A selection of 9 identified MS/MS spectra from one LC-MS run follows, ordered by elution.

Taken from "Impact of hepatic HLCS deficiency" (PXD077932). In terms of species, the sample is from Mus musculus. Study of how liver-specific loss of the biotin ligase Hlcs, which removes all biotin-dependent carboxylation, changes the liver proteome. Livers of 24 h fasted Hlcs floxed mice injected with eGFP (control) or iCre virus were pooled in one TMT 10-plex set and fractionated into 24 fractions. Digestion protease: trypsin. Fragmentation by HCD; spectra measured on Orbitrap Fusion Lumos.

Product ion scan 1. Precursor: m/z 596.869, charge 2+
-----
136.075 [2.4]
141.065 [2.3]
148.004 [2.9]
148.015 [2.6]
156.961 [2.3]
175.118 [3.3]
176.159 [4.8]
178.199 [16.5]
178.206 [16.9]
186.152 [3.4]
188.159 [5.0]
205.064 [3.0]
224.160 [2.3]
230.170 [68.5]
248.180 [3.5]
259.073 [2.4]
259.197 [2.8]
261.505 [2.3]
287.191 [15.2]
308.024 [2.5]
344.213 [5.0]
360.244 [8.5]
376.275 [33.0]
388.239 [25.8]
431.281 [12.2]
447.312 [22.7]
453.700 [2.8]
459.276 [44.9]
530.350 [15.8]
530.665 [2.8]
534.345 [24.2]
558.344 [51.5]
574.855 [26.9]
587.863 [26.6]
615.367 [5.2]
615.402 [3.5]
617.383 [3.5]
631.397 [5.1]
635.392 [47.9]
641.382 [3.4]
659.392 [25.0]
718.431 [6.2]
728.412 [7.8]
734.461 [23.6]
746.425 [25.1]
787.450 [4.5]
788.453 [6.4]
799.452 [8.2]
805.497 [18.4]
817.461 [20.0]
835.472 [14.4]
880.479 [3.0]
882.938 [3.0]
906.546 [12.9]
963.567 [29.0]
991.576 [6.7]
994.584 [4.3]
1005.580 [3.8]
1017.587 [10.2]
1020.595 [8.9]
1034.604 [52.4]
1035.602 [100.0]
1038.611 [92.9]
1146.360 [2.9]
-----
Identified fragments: 230.17 whole tag; 259.20 a1; 287.19 b1; 360.24 a2; 376.28 y1; 388.24 b2; 431.28 a3; 447.31 y2; 459.28 b3; 530.35 a4; 534.35 y3; 558.34 b4; 587.86 precursor-18^2; 617.38 y4-18; 631.40 a5; 635.39 y4; 641.38 b5-18; 659.39 b5; 718.43 a6; 728.41 b6-18; 734.46 y5; 746.43 b6; 799.45 b7-18; 805.50 y6; 817.46 b7; 906.55 y7
Sequences that fit:
1. [+229.1629]-GTAVTSAK[+229.1629] - 99%
Calculated monoisotopic mass: 1191.7229 Da | Share of listed intensity explained: 54% | Neutral mass: 1191.723 Da

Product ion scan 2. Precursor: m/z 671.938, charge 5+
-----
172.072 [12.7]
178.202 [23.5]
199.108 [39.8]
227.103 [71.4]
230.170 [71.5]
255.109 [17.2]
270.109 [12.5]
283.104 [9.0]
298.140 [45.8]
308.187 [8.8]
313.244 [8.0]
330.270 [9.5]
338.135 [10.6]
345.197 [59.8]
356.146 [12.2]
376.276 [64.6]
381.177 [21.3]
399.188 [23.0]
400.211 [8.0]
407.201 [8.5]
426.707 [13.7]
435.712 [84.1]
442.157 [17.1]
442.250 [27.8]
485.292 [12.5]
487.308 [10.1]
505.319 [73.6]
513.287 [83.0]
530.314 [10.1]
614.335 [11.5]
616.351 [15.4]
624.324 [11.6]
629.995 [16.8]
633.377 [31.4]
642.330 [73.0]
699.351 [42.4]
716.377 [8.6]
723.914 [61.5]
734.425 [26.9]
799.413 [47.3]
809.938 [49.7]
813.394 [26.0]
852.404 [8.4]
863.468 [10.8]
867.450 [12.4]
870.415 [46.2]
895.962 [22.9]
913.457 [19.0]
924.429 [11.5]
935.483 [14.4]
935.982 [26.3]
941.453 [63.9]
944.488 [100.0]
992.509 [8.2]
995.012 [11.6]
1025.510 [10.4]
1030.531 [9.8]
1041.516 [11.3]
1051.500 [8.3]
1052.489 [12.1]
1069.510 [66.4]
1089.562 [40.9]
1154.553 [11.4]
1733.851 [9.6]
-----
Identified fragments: 172.07 int GN; 199.11 int TP; 227.10 int PE; 230.17 whole tag; 270.11 int PGD; 298.14 int PAE; 308.19 y3-18^2; 338.14 int PEE-18; 345.20 b1; 356.15 int PEE; 376.28 y1; 399.19 int PEAT; 442.16 int PGDGD; 442.25 b2; 485.29 a3; 487.31 y2-18; 505.32 y2; 513.29 b3; 530.31 int GDK[+229.1629]; 614.34 a4; 616.35 y3-17; 624.32 b4-18; 630.00 y13^3; 633.38 y3; 642.33 b4; 699.35 b5; 723.91 y8^2; 734.43 y4; 799.41 int PGDGDK[+229.1629]; 809.94 y10^2; 813.39 b6; 852.40 b7-18; 863.47 y5; 867.45 y11^2; 870.42 b7; 895.96 y12^2; 913.46 a8; 924.43 b8-17; 935.48 y13-18^2; 935.98 y13-17^2; 941.45 b8; 944.49 y13^2; 992.51 y6; 995.01 y14^2; 1030.53 y15^2; 1041.52 a9; 1051.50 b9-18; 1052.49 b9-17; 1069.51 b9; 1089.56 y7
Sequences that fit:
1. [+229.1629]-DPAEGNGAQPEATPGDGDK[+229.1629]PEETQEK[+229.1629] isolated at M+1 - 99%
Calculated monoisotopic mass: 3353.6468 Da | Share of listed intensity explained: 87% | Neutral mass: 3354.654 Da (M+1 peak)

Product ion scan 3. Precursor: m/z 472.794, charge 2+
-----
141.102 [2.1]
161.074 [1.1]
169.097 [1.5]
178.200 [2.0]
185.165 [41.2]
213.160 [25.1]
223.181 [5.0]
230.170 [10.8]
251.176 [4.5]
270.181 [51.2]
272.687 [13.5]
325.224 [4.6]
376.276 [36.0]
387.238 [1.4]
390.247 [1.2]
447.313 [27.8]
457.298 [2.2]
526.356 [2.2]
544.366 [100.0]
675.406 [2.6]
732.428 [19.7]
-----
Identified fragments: 141.10 int PA-28; 169.10 int PA; 185.17 a2; 213.16 b2; 230.17 whole tag; 270.18 b3; 376.28 y1; 447.31 y2; 526.36 y3-18; 544.37 y3; 675.41 y4; 732.43 y5
Sequences that fit:
1. LVGMPAK[+229.1629] - 99%
Calculated monoisotopic mass: 943.5728 Da | Share of listed intensity explained: 90% | Neutral mass: 943.573 Da

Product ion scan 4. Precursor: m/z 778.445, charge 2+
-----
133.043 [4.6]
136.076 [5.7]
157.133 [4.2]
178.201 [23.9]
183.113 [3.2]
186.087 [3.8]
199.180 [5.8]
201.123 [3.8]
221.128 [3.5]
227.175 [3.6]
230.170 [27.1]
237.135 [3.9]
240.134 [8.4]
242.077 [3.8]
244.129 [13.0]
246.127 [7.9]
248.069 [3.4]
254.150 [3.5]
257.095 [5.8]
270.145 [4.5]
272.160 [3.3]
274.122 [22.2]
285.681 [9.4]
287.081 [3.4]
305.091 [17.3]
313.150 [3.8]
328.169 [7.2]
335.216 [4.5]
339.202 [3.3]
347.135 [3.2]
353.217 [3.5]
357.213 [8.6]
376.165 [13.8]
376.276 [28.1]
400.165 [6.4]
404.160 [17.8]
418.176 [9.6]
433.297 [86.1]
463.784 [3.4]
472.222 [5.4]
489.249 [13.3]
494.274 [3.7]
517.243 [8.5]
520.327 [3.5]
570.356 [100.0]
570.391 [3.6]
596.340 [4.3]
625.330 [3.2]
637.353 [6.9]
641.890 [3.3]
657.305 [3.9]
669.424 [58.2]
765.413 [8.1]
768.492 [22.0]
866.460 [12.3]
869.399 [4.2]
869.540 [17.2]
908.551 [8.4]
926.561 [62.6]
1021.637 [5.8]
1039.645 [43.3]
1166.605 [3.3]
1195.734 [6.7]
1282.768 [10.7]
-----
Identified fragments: 133.04 imm. C(cam); 183.11 int TV-18; 201.12 int TV; 230.17 whole tag; 237.14 int VH; 244.13 int SGV; 246.13 a2; 248.07 int C[+57.0215]S; 254.15 int LGT-18; 272.16 int LGT; 274.12 b2; 287.08 int C[+57.0215]SG-18; 305.09 int C[+57.0215]SG; 357.21 int SGVL; 376.28 y1; 400.17 b4-18; 404.16 int C[+57.0215]SGV; 418.18 b4; 433.30 y2; 463.78 y7^2; 489.25 a5; 517.24 b5; 520.33 y8^2; 570.36 y3; 641.89 y11^2; 669.42 y4; 768.49 y5; 869.54 y6; 908.55 y7-18; 926.56 y7; 1021.64 y8-18; 1039.65 y8; 1195.73 y10; 1282.77 y11
Sequences that fit:
1. LC[+57.0215]SGVLGTVVHGK[+229.1629] - 99%
Calculated monoisotopic mass: 1554.8755 Da | Share of listed intensity explained: 78% | Neutral mass: 1554.875 Da

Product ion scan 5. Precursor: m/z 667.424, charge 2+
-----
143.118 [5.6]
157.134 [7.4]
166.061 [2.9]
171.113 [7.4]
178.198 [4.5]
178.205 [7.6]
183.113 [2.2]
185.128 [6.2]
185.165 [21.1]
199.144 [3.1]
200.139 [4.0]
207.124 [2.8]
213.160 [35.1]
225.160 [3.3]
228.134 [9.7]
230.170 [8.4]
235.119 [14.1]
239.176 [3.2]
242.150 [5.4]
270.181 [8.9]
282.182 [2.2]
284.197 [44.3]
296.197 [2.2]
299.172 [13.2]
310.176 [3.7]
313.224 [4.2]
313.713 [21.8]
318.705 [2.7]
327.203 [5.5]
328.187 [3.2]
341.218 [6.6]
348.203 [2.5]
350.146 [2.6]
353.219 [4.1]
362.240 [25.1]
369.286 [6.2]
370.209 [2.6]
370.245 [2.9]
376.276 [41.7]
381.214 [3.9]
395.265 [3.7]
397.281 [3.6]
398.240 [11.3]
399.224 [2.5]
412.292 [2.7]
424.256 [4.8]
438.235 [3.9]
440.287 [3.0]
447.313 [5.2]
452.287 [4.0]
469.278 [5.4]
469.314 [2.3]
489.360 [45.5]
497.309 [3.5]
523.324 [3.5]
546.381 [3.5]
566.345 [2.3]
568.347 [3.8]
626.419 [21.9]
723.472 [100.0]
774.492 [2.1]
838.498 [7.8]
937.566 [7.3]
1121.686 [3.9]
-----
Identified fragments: 143.12 int VA-28; 157.13 int AI-28; 171.11 int VA; 185.13 int AI; 185.17 a2; 207.12 int PH-28; 213.16 b2; 230.17 whole tag; 235.12 int PH; 284.20 b3; 328.19 int IVD; 348.20 int PHI; 350.15 int DPH; 369.29 a4; 376.28 y1; 397.28 b4; 399.22 int AIVD; 489.36 y2; 626.42 y3; 723.47 y4; 838.50 y5; 937.57 y6; 1121.69 y8
Sequences that fit:
1. LVAIVDPHIK[+229.1629] - 99%
Calculated monoisotopic mass: 1332.8332 Da | Share of listed intensity explained: 65% | Neutral mass: 1332.833 Da

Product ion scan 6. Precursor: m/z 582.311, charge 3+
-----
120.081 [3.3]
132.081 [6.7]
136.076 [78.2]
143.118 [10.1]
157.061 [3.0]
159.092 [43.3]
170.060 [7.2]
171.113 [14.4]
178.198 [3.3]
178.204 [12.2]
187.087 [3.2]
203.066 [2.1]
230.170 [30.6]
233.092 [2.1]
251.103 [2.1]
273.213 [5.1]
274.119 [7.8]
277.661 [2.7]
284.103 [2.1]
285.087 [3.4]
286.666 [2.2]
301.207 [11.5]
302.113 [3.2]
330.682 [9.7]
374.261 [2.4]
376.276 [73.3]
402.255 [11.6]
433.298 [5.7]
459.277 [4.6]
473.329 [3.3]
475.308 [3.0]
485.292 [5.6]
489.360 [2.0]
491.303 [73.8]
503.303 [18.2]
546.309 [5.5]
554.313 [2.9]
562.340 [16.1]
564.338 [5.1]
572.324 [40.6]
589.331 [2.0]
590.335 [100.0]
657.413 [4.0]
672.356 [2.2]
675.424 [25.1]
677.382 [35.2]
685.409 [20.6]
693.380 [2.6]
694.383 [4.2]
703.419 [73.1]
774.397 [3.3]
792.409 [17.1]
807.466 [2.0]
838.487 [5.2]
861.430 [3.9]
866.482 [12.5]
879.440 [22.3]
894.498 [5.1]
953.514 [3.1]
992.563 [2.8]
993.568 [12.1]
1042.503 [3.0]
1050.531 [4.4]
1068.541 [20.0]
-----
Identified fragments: 136.08 imm. Y; 159.09 imm. W; 203.07 int SD; 230.17 whole tag; 233.09 int YS-18; 251.10 int YS; 273.21 a1; 274.12 int DW-28; 301.21 b1; 302.11 int DW; 330.68 y3-17^2; 374.26 a2; 376.28 y1; 402.26 b2; 475.31 a3; 485.29 b3-18; 491.30 y2; 503.30 b3; 562.34 a4; 572.32 b4-18; 590.34 b4; 675.42 a5; 677.38 y3; 685.41 b5-18; 703.42 b5; 774.40 y4-18; 792.41 y4; 838.49 a6; 861.43 y5-18; 866.48 b6; 879.44 y5; 953.51 b7; 1042.50 y6; 1050.53 b8-18; 1068.54 b8
Sequences that fit:
1. [+229.1629]-ATTSLYSDWDK[+229.1629] - 99%
Calculated monoisotopic mass: 1743.9085 Da | Share of listed intensity explained: 85% | Neutral mass: 1743.911 Da

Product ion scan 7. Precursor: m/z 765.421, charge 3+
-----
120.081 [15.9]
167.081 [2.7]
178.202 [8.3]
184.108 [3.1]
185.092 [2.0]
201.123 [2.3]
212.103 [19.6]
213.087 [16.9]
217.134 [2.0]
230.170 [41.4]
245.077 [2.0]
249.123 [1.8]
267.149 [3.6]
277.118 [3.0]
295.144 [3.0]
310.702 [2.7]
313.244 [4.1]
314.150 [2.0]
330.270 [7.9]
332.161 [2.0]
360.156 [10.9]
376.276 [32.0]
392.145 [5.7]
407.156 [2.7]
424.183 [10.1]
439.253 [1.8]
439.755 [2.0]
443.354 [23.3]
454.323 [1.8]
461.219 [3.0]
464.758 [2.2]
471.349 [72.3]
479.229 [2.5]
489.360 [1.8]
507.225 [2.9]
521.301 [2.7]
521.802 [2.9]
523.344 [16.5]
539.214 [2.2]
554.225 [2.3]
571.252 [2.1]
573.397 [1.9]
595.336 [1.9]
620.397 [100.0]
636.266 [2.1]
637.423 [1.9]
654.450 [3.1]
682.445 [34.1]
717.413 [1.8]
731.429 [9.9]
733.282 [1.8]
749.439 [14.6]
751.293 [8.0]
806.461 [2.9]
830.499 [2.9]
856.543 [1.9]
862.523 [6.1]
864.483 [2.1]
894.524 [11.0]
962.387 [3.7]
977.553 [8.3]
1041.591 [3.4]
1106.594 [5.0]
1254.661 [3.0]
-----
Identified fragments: 120.08 imm. F; 184.11 int PN-28; 185.09 int PD-28; 212.10 int PN; 213.09 int PD; 230.17 whole tag; 245.08 int ED; 249.12 int FE-28; 267.15 int FF-28; 277.12 int FE; 295.14 int FF; 310.70 y3^2; 330.27 a1; 360.16 int PDF; 376.28 y1; 392.15 int FED; 424.18 int PNPD; 439.25 b6-17^2; 439.76 b6-17^2+i; 443.35 a2; 454.32 b2-17; 471.35 b2; 507.23 int PDFF; 521.30 b7^2; 521.80 b7^2+i; 523.34 y2; 539.21 int DFFE; 571.25 int PNPDF; 620.40 y3; 636.27 int PDFFE; 654.45 a4; 682.45 b4; 731.43 y4-18; 749.44 y4; 751.29 int PDFFED; 862.52 y5; 894.52 b6; 977.55 y6; 1041.59 b7; 1106.59 y7
Sequences that fit:
1. K[+229.1629]IPNPDFFEDLEPFK[+229.1629] - 98%
Calculated monoisotopic mass: 2293.2400 Da | Share of listed intensity explained: 89% | Neutral mass: 2293.241 Da

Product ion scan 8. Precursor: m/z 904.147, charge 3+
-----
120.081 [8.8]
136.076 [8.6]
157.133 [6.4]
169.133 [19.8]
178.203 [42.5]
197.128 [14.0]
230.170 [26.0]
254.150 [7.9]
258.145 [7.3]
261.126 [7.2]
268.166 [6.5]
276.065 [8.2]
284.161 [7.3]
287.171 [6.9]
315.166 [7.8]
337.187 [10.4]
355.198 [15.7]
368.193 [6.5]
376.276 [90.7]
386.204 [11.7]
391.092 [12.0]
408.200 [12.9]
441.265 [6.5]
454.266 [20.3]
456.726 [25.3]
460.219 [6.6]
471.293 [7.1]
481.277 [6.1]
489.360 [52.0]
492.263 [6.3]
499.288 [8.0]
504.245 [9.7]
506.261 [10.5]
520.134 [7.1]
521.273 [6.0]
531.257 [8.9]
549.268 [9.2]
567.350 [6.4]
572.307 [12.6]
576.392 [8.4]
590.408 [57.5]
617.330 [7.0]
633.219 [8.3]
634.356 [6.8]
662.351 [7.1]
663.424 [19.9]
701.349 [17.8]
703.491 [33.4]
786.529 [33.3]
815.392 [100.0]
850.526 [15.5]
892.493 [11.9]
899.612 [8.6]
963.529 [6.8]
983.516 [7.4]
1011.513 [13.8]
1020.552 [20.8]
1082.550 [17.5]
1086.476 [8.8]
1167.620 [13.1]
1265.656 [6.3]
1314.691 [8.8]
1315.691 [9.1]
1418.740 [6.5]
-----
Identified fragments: 120.08 imm. F; 169.13 int PV-28; 197.13 int PV; 230.17 whole tag; 268.17 int PVA; 376.28 y1; 441.27 b3; 489.36 y2; 572.31 b4; 576.39 y3; 663.42 y4; 701.35 b5; 815.39 b6; 892.49 y6; 963.53 y7; 983.52 a8; 1011.51 b8; 1020.55 y8; 1082.55 b9; 1167.62 y9; 1314.69 y10; 1315.69 y10+i
Sequences that fit:
1. [+229.1629]-GPGMENPVAVTIFFGANDSSLK[+229.1629] isolated at M+1 - 99%
Calculated monoisotopic mass: 2708.4249 Da | Share of listed intensity explained: 49% | Neutral mass: 2709.419 Da (M+1 peak)

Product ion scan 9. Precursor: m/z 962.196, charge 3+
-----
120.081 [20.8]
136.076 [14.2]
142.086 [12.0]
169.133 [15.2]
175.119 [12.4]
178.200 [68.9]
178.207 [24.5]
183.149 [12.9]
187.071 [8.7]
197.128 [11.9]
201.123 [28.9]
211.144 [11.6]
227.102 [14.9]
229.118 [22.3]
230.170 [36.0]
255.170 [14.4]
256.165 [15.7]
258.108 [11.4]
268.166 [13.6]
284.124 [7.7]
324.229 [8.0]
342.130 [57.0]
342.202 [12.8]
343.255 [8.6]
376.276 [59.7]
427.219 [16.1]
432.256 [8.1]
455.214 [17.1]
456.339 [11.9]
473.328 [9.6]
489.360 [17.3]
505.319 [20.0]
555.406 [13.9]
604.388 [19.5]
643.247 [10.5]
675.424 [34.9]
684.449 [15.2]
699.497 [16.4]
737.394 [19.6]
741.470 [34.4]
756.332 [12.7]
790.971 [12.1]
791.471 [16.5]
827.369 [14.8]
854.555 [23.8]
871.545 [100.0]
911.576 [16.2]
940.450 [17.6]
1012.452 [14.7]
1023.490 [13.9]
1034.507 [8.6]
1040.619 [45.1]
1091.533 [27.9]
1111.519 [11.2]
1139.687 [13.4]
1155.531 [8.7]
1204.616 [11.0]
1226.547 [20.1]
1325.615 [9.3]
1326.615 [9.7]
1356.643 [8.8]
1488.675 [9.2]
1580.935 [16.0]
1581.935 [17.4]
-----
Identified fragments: 120.08 imm. F; 230.17 whole tag; 256.17 b3; 268.17 int GIP; 324.23 int IIP; 342.13 int PED; 342.20 int DII; 376.28 y1; 455.21 int IPED; 505.32 y2; 604.39 y3; 675.42 y4; 871.55 y6
Sequences that fit:
1. AIALLEQFASMTGIPEDIIPVAVEK[+229.1629] - 85%
Calculated monoisotopic mass: 2883.5870 Da | Share of listed intensity explained: 33% | Neutral mass: 2883.566 Da